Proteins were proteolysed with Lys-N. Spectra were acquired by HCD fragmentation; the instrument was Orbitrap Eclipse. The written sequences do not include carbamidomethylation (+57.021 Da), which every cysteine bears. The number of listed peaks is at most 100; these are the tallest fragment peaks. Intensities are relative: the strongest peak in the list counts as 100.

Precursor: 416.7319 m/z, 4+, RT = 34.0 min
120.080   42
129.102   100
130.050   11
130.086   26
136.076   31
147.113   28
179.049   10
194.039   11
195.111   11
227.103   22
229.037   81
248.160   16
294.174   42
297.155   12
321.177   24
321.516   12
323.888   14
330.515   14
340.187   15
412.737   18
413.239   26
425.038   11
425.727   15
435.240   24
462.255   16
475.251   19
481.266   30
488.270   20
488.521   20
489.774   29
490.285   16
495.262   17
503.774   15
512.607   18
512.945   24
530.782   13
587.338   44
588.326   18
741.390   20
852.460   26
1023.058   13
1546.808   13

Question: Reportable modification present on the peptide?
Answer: Negative.

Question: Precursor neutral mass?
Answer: Take the m/z, subtract 1.00728, multiply what remains by 4, and you get 1662.898 Da.

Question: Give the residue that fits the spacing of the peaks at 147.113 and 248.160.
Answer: The spacing of 101.047 matches threonine (T), whose residue mass is 101.048.

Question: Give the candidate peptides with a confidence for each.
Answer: KIDRLDGAHAPELTK
Conf.: 0.99

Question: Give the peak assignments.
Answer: 147.113 [y1], 248.160 [y2], 490.285 [y4], 587.338 [y5], 294.174 [y5^2], 462.255 [y9^2], 512.607 [y14^3], 435.240 [b8^2], 503.774 [b9^2], 129.102 [y1-H2O], 130.086 [y1-NH3], 321.177 [y6-NH3^2], 340.187 [b3-NH3], 852.460 [b8-NH3], 495.262 [b9-NH3^2], 530.782 [b10-NH3^2], 512.945 [y14^3 isotope]

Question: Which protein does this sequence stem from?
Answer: Glutaredoxin-3 (GLRX3, O76003), residues 96 to 110.